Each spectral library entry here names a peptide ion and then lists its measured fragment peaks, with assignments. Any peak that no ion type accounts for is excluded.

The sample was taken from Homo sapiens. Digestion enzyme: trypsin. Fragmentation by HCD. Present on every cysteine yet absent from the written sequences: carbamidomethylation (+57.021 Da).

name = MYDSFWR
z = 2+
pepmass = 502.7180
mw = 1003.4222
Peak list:
112.09|0.024 = R-NH3 immonium, 120.08|0.171 = F immonium, 136.08|0.306 = Y immonium,
157.11|0.022 = y1-H2O, 158.09|0.056 = y1-NH3, 159.09|0.168 = W immonium,
175.12|0.395 = y1, 207.11|0.024 = int. SF-CO, 235.11|0.023 = int. SF,
251.10|0.026 = int. YD-CO, 267.12|0.844 = a2, 279.10|0.061 = int. YD,
295.11|0.033 = b2, 332.12|0.057 = int. DSF-H2O, 334.16|0.027 = int. FW,
344.17|0.245 = y2-NH3, 348.12|0.034 = int. YDS-H2O, 350.13|0.031 = int. DSF,
361.20|0.094 = y2, 366.13|0.038 = int. YDS, 491.24|0.047 = y3-NH3,
508.27|0.103 = y3, 577.28|0.030 = y4-H2O, 578.27|0.023 = y4-NH3,
595.30|0.733 = y4, 692.31|0.063 = y5-H2O, 693.30|0.044 = y5-NH3,
710.32|1.000 = y5, 855.38|0.035 = y6-H2O, 873.39|0.650 = y6
END
ID confidence: 0.99

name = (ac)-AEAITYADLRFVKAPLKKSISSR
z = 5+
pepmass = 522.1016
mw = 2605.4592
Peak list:
114.06|0.316 = b1, 136.08|0.189 = Y immonium, 157.13|0.276 = int. AI-CO,
175.12|0.057 = y1, 183.08|0.059 = int. EA-H2O, 183.15|0.058 = int. PL-CO,
185.13|0.057 = int. AI, 187.15|0.105 = int. IT-CO, 201.09|0.047 = int. EA,
211.15|0.055 = int. PL, 215.14|0.098 = int. IT, 237.12|0.632 = int. TY-CO,
243.10|0.529 = b2, 265.12|0.124 = int. TY, 314.14|0.371 = b3,
339.20|0.059 = y6^2+, 349.19|0.071 = y3, 403.25|0.083 = y7^2+,
410.28|0.046 = int. KAPL, 462.27|0.117 = y4, 508.32|0.443 = y9^2+,
543.84|0.163 = y10^2+, 549.30|0.531 = y5, 577.37|0.608 = y15^3+,
577.70|0.794 = y15^3+ iso1, 615.71|0.107 = y16^3+, 616.04|0.160 = y16^3+ iso1,
639.39|0.472 = y17^3+, 639.72|0.678 = y17^3+ iso1, 677.40|0.492 = y6,
693.74|0.506 = y18^3+, 694.08|0.819 = y18^3+ iso1, 727.43|0.555 = y19^3+,
727.76|1.000 = y19^3+ iso1, 805.49|0.123 = y7, 1015.63|0.137 = y9,
1064.59|0.050 = b19-NH3^2+
END
ID confidence: 0.99

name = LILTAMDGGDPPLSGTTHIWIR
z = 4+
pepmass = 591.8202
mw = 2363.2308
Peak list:
110.07|0.064 = H immonium, 173.06|0.062 = int. DG, 173.09|0.048 = int. TA,
175.12|0.144 = y1, 183.15|0.210 = int. PL-CO, 197.13|0.054 = int. LT-H2O,
199.18|0.400 = a2, 211.15|0.128 = int. PL, 215.14|0.125 = int. LT,
227.18|0.338 = b2, 268.17|0.173 = int. LTA-H2O, 286.18|0.052 = int. LTA,
288.20|0.043 = y2, 294.18|0.276 = y4^2+, 345.10|0.113 = int. DGGD,
427.58|0.118 = y11^3+, 459.93|0.618 = y12^3+, 460.26|0.643 = y12^3+ iso1,
474.29|0.214 = y3, 494.33|0.064 = b5-H2O, 526.79|0.043 = y9-H2O^2+,
535.79|0.129 = y9^2+, 536.29|0.144 = y15^3+, 587.37|0.169 = y4,
631.85|0.060 = y11-H2O^2+, 640.87|0.462 = y11^2+, 641.37|0.493 = y11^2+ iso1,
689.39|0.949 = y12^2+, 689.89|1.000 = y12^2+ iso1, 724.42|0.058 = y5,
758.40|0.046 = b7, 983.54|0.148 = y8, 1070.58|0.250 = y9,
1183.66|0.064 = y10, 1280.71|0.044 = y11
END
ID confidence: 0.99